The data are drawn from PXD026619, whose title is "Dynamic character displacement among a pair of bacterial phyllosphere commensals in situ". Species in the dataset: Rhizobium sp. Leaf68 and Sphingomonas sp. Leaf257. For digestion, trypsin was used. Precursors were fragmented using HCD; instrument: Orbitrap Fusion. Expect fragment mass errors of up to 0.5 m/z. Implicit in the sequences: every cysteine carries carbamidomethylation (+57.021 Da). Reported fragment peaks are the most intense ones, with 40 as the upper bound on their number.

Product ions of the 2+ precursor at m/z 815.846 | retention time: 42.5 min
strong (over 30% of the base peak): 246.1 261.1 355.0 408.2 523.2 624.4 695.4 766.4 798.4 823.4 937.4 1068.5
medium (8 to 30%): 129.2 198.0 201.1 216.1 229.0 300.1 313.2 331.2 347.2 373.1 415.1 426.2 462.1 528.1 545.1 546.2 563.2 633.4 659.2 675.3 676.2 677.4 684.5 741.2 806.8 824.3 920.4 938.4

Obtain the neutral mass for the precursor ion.
1629.677 Da, the result of (m/z minus 1.00728) times 2.

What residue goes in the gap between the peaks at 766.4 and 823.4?
Between the peaks lies a gap of 57.0, matching glycine (G), for which the residue mass is 57.0.

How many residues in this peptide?
The peptide is 16 residues long.

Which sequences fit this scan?
1. MNTDTMNGAATDFGGK (99%)

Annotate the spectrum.
261.1 is y3, 408.2 is y4, 523.2 is y5, 624.4 is y6, 695.4 is y7, 766.4 is y8, 823.4 is y9, 937.4 is y10, 1068.5 is y11, 246.1 is b2, 347.2 is b3, 462.1 is b4, 563.2 is b5, 920.4 is y10-NH3, 684.5 is y14-H2O²⁺, 229.0 is b2-NH3, 545.1 is b5-H2O, 546.2 is b5-NH3, 676.2 is b6-H2O, 806.8 is precursor-H2O²⁺, 824.3 is y9 isotope, 938.4 is y10 isotope

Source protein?
CsbD family protein (N4G62_04240, A0ABU5LMS8, Sphingomonas sanguinis), residues 1 to 16 (not unique: other genes encoding it, 4).

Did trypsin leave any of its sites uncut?
None present.

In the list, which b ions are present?
b2, b3, b4 and b5.